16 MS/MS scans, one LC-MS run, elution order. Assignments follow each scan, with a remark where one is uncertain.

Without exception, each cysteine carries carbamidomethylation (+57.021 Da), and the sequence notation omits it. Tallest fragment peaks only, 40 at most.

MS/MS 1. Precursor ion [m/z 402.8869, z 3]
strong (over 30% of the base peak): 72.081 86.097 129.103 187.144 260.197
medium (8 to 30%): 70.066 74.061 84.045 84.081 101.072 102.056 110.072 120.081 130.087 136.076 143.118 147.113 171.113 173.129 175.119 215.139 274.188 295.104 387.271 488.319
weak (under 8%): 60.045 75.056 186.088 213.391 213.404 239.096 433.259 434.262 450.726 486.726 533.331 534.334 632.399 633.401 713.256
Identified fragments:
86.097 L/I immonium
72.081 V immonium
74.061 T immonium
274.188 y2
120.081 F immonium
488.319 y4
84.045 E-H2O immonium
102.056 E immonium
84.081 K-NH3 immonium
175.119 y1
387.271 y3
101.072 Q immonium
186.088 b2
Proposed sequence: GQKEFETIVR
How sure: 99%
Elemental formula: C53H87N15O17
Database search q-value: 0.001
Organism: Cryptococcus neoformans
Measured neutral mass: 1205.639 Da
Residues whose order the peaks leave open: G1-Q2, K3-E6

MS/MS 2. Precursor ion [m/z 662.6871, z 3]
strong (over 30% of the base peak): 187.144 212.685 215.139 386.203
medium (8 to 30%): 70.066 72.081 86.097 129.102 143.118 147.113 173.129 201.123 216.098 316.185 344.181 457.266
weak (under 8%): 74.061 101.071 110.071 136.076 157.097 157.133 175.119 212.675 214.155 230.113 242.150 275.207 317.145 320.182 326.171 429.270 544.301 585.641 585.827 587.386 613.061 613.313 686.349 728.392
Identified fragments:
187.144 a2
215.139 b2
86.097 L/I immonium
216.098 internal TN
72.081 V immonium
129.102 y1-H2O
70.066 P immonium
147.113 y1
316.185 b3
585.827 y11++
74.061 y1++
101.071 Q immonium
317.145 internal TNT
275.207 y2
326.171 internal VEP
728.392 y14++
157.097 internal GV
587.386 y5
Proposed sequence: TITNTGVEPGTNVDQAIKK
How sure: 90%
Elemental formula: C84H144N24O31
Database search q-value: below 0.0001
Organism: Cryptococcus neoformans
Measured neutral mass: 1985.039 Da
Residues whose order the peaks leave open: T1-I2, N4-T5, G6-E8, P9-D14, Q15-I17

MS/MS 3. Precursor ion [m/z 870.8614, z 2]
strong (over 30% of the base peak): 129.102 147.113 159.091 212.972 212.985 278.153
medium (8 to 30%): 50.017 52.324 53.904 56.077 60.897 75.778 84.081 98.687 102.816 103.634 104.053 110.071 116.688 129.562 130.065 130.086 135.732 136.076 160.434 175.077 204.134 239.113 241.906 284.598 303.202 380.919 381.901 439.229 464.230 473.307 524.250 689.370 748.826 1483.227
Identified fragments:
278.153 y2
147.113 y1
159.091 W immonium
129.102 y1-H2O
464.230 y3
748.826 y11++
84.081 K-NH3 immonium
130.086 y1-NH3
136.076 Y immonium
104.053 M immonium
Proposed sequence: EDYPERNDEEWMK
How sure: 90%
Elemental formula: C74H105N19O28S
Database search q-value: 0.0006
Organism: Cryptococcus neoformans
Measured neutral mass: 1739.708 Da
Residues whose order the peaks leave open: E1-D2, Y3-E10
Looks chimeric with: HTSLHITANQYGIVGK [z=2] - y2 204.134, b2 239.113, y3 303.202, b4 439.229, y5 473.307, b6 689.370

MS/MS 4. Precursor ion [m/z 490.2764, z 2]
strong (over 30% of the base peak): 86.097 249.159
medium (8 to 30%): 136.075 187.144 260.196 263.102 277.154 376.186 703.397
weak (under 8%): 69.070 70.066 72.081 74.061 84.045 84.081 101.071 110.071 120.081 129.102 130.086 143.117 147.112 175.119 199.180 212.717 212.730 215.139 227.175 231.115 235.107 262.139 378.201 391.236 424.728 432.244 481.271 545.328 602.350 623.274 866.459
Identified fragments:
86.097 L/I immonium
249.159 a2
703.397 y7
136.075 Y immonium
277.154 b2
147.112 y1
602.350 y6
129.102 y1-H2O
481.271 precursor-H2O++
432.244 y4
866.459 y8
262.139 y2
424.728 y8-H2O++
74.061 T immonium
84.081 K-NH3 immonium
130.086 y1-NH3
545.328 y5
378.201 b3
Proposed sequence: IYTGLGLDK
How sure: 99%
Elemental formula: C45H74N10O14
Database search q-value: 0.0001
Organism: Cryptococcus neoformans
Measured neutral mass: 978.538 Da
Residues whose order the peaks leave open: G6-L7

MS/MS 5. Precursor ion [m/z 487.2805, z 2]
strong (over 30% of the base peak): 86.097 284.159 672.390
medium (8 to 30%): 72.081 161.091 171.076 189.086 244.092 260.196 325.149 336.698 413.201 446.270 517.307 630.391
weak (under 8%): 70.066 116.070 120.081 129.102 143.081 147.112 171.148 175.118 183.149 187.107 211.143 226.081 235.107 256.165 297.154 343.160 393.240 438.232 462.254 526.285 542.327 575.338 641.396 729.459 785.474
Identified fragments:
86.097 L/I immonium
672.390 y6
284.159 b3-H2O
189.086 b2
336.698 y6++
260.196 y2
161.091 a2
171.076 b2-H2O
413.201 internal PLSD
393.240 y7++
785.474 y7
70.066 P immonium
526.285 internal PLSDL
129.102 y1-H2O
462.254 y4
575.338 y5
147.112 y1
211.143 internal LP
183.149 internal LP-CO
Proposed sequence: STLPLSDLK
How sure: 99%
Elemental formula: C43H76N10O15
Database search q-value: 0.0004
Organism: Cryptococcus neoformans
Measured neutral mass: 972.546 Da
Residues whose order the peaks leave open: S1-T2, S6-D7
Looks chimeric with: ENVLASIAR [z=2] - y1 175.118, b2 244.092, b3 343.160, y4 446.270, y5 517.307, y6 630.391, y7 729.459

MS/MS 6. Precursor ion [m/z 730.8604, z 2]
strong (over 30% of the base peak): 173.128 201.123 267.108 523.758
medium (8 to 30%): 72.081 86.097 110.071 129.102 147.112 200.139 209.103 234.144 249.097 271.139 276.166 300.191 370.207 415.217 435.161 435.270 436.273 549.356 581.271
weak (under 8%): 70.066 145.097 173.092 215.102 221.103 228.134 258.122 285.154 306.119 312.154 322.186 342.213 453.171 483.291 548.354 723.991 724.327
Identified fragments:
201.123 b2
173.128 a2
523.758 y10++
415.217 b4
300.191 b3
72.081 V immonium
276.166 y2
86.097 L/I immonium
581.271 y11++
312.154 internal VDP
215.102 internal VD
70.066 P immonium
Proposed sequence: TVVDPVDGSLSDTR
How sure: 90%
Elemental formula: C60H101N17O25
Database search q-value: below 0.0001
Organism: Cryptococcus neoformans
Measured neutral mass: 1459.706 Da
Residues whose order the peaks leave open: T1-V2, P5-D12, T13-R14

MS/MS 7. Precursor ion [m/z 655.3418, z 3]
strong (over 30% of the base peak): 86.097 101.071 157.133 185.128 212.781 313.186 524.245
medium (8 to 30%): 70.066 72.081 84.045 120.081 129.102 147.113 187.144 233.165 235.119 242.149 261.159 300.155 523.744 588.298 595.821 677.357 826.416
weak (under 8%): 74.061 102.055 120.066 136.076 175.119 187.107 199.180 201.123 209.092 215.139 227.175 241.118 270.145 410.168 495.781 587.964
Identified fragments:
157.133 a2
101.071 Q immonium
86.097 L/I immonium
185.128 b2
313.186 b3
84.045 E-H2O immonium
70.066 P immonium
826.416 y15++
242.149 internal IQ
677.357 y6
595.821 y11++
175.119 y1
199.180 internal LL-CO
201.123 internal LS
227.175 internal LL
74.061 T immonium
102.055 E immonium
495.781 y9++
136.076 Y immonium
Proposed sequence: AIQPSNYAELLSGSTKER
How sure: 90%
Elemental formula: C84H138N24O30
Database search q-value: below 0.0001
Measured neutral mass: 1963.004 Da
Residues whose order the peaks leave open: A1-I2, P4-Y7, A8-E9, L10-S12, G13-E17

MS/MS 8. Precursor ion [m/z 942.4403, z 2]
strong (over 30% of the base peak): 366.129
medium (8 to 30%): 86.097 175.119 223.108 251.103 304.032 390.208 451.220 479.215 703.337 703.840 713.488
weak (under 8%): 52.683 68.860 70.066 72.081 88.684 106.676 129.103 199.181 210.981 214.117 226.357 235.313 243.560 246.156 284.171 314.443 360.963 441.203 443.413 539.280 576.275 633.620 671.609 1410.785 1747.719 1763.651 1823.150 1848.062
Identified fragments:
366.129 b3
86.097 L/I immonium
703.840 y14++ isotope
703.337 y14++
223.108 a2
451.220 a4
479.215 b4
390.208 y3
175.119 y1
251.103 b2
70.066 P immonium
576.275 b5
Proposed sequence: SYDLPSGSGPISFADTNR
How sure: 90%
Elemental formula: C81H122N22O30
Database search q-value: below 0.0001
Organism: Cryptococcus neoformans
Measured neutral mass: 1882.866 Da
Residues whose order the peaks leave open: S1-Y2, S6-D15, T16-N17

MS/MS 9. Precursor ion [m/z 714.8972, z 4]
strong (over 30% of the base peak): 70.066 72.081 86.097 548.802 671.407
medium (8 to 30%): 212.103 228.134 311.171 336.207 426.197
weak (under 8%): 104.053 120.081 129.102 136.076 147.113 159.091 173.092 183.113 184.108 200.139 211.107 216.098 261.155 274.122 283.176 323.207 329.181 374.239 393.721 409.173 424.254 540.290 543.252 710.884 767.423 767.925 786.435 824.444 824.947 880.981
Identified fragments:
86.097 L/I immonium
72.081 V immonium
548.802 y10++
70.066 P immonium
671.407 y6
212.103 internal NP
228.134 b2
426.197 internal PNVD
336.207 y6++
311.171 internal PNV
786.435 y7
211.107 b2-NH3
129.102 y1-H2O
147.113 y1
261.155 y2
323.207 internal PPK
374.239 y3
824.947 b14++ isotope
136.076 Y immonium
880.981 b15++
824.444 b14++
200.139 a2
710.884 y13-NH3++
184.108 internal NP-CO
540.290 y10-NH3++
424.254 internal VLPN
393.721 y7++
Proposed sequence: INPPKPEQVRPYEVLPNVDPSILNK
How sure: 90%
Elemental formula: C130H210N34O38
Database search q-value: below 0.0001
Organism: Cryptococcus neoformans
Measured neutral mass: 2855.560 Da
Residues whose order the peaks leave open: I1-N2, P3-V14, P16-V18, P20-I22

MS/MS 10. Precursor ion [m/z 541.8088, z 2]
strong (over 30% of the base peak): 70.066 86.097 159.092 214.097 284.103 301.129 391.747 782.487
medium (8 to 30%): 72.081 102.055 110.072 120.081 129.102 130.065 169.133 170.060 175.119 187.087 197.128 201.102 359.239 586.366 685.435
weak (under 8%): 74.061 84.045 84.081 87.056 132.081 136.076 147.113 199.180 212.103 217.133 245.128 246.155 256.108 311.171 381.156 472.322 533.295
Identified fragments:
284.103 b2-NH3
159.092 W immonium
86.097 L/I immonium
782.487 y7
70.066 P immonium
301.129 b2
391.747 y7++
586.366 y5
72.081 V immonium
169.133 internal PV-CO
197.128 internal PV
685.435 y6
359.239 y3
175.119 y1
311.171 internal NPV
472.322 y4
87.056 N immonium
381.156 b3-NH3
533.295 precursor-NH3++
246.155 y2
212.103 internal NP
Proposed sequence: WNPVNILAR
How sure: 99%
Elemental formula: C50H79N15O12
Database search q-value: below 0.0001
Organism: Cryptococcus neoformans
Measured neutral mass: 1081.603 Da
Residues whose order the peaks leave open: W1-N2

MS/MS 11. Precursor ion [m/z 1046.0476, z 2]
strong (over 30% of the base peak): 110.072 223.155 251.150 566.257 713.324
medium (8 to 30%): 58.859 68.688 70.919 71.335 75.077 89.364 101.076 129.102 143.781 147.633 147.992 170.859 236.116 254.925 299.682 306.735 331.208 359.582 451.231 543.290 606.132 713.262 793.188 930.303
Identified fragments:
251.150 b2
566.257 b5
223.155 a2
110.072 H immonium
331.208 y3
451.231 b4
543.290 y5
Proposed sequence: HIAEDPEANVVILFPDGVR
How sure: 90%
Elemental formula: C94H147N25O29
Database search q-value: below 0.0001
Organism: Cryptococcus neoformans
Measured neutral mass: 2090.081 Da
Residues whose order the peaks leave open: H1-I2, A3-E4, P6-F14, P15-D16, G17-R19

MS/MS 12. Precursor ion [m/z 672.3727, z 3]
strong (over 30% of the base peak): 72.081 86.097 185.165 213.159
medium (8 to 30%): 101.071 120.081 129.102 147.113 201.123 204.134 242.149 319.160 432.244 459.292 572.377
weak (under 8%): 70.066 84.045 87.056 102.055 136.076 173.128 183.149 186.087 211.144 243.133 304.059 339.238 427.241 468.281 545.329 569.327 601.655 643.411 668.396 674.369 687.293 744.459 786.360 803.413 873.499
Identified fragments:
86.097 L/I immonium
185.165 a2
213.159 b2
72.081 V immonium
204.134 y2
120.081 F immonium
319.160 y3
129.102 y1-H2O
147.113 y1
432.244 y4
70.066 P immonium
674.369 y6
601.655 y16+++
183.149 internal PL-CO
211.144 internal PL
545.329 y5
803.413 y7
84.045 E-H2O immonium
339.238 internal PLK
102.055 E immonium
668.396 internal PLKETV
243.133 internal EI
186.087 internal NA
87.056 N immonium
468.281 internal PLKE
569.327 internal PLKET
Proposed sequence: LVPLKETVNAFEEILDGK
How sure: 90%
Elemental formula: C92H151N21O29
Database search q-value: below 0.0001
Organism: Cryptococcus neoformans
Measured neutral mass: 2014.096 Da
Residues whose order the peaks leave open: L1-V2, P3-F11
Looks chimeric with: VTDDGQAVIQLETAIGAAIK [z=3] - b2 201.123, y5 459.292, y6 572.377, y7 643.411, b7 687.293, y8 744.459, b8 786.360, y9 873.499

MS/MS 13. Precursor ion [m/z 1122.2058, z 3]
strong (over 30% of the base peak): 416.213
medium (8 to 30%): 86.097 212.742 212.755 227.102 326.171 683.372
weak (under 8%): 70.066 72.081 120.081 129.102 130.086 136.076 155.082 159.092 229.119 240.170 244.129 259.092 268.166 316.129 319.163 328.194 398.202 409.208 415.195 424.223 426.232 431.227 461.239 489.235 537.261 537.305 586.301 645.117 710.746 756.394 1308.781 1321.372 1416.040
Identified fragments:
416.213 y4
683.372 y7
326.171 internal PEV
227.102 internal EP
86.097 L/I immonium
159.092 W immonium
72.081 V immonium
70.066 P immonium
398.202 y4-H2O
259.092 internal EE
268.166 internal PGI
136.076 Y immonium
120.081 F immonium
489.235 internal PEVY
586.301 y11++
155.082 internal PG
229.119 internal EV
426.232 b4
537.261 internal PGIPGD
244.129 y2-H2O
431.227 internal YPGI
409.208 b4-NH3
129.102 y1-H2O
316.129 internal WE
415.195 internal WEV
319.163 y3
130.086 y1-NH3
Proposed sequence: QTPVGDEIFSYVGQWEVEEPEVYPGIPGDK
How sure: 60%
Competing matches: another sequence or form - 40%
Measured neutral mass: 3363.596 Da

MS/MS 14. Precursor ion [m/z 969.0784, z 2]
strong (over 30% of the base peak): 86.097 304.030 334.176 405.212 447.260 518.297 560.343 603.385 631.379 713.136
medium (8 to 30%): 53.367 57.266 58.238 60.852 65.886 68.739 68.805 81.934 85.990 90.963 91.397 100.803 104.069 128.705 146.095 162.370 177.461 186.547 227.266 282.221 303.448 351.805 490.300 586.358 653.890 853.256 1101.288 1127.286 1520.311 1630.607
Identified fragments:
631.379 b6
447.260 b4
334.176 b3
603.385 a6
86.097 L/I immonium
560.343 b5
653.890 y12++
Proposed sequence: LGYLLAPPPLVQILSNTK
How sure: 60%
Competing matches: another sequence or form - 40%
Measured neutral mass: 1936.142 Da

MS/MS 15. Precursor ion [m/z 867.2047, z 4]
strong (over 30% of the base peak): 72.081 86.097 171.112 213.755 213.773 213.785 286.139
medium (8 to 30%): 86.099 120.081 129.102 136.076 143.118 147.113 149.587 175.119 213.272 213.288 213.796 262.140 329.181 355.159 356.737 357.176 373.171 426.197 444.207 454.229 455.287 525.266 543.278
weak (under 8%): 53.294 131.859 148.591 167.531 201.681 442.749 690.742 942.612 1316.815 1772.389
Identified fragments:
72.081 V immonium
86.097 L/I immonium
171.112 b2
286.139 b3
143.118 a2
525.266 b6-H2O
426.197 b5-H2O
357.176 b4
120.081 F immonium
444.207 b5
147.113 y1
329.181 a4
129.102 y1-H2O
373.171 internal DASV
543.278 b6
136.076 Y immonium
Proposed sequence: VADASVFPLIPDCRIQNVVYMVGEKAADFIK
How sure: 60%
Competing matches: another sequence or form - 40%
Measured neutral mass: 3464.790 Da

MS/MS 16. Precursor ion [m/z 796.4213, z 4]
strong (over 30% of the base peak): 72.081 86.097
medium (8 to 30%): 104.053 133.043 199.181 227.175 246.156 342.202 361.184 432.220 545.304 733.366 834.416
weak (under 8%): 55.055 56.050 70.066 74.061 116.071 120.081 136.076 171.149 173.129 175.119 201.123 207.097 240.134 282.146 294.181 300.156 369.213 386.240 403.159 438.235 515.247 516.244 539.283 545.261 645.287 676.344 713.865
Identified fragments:
72.081 V immonium
86.097 L/I immonium
733.366 y7
199.181 a2
432.220 y4
342.202 b3
246.156 y2
227.175 b2
545.304 y5
834.416 y8
361.184 y3
133.043 C(cam) immonium
104.053 M immonium
120.081 F immonium
676.344 y6
70.066 P immonium
175.119 y1
201.123 internal VT
74.061 T immonium
282.146 internal TPT-H2O
300.156 internal TPT
369.213 internal PTIG
173.129 internal VT-CO
Proposed sequence: LLDPETITHLFQITPTIGCVVTGMIADAR
How sure: 90%
Elemental formula: C141H232N36O43S2
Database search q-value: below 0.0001
Organism: Cryptococcus neoformans
Measured neutral mass: 3181.656 Da
Residues whose order the peaks leave open: P4-V21

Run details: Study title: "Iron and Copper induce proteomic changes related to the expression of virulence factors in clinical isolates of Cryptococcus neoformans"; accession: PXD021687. The sample under study is from Cryptococcus neoformans VNI. Sample details: strain: clinical isolate 2807 (VNI); material: cytoplasmic protein extract of yeast cells; medium: minimal medium. The peptides result from digestion with trypsin. The instrument was Q Exactive HF.